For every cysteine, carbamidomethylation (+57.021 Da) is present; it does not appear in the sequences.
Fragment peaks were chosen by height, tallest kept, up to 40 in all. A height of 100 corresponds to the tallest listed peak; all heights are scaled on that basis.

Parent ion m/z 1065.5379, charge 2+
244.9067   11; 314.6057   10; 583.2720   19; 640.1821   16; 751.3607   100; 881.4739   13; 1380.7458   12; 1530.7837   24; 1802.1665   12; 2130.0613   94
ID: KEVENPALQQIEPDTYQK
Assignment confidence: possible, 60%
Measured neutral mass: 2129.061 Da
Fragment matches:
- 751.3607: y6
- 2130.0613: precursor
- 1530.7837: y13
- 583.2720: b5-NH3
- 881.4739: b8

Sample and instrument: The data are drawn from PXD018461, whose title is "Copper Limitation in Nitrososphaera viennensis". Organism: Nitrososphaera viennensis EN76. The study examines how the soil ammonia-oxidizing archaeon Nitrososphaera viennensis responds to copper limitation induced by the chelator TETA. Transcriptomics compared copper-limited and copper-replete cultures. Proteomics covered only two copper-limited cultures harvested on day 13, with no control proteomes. The sample: strain: EN76; material: cells; treatment: copper limitation (TETA chelator); time: 13 days; extract: TRIzol protein extract. Peptides were generated by digestion with trypsin. What were the spectra measured on? Q Exactive Plus. Note that fragments of known charge are reported as if singly charged.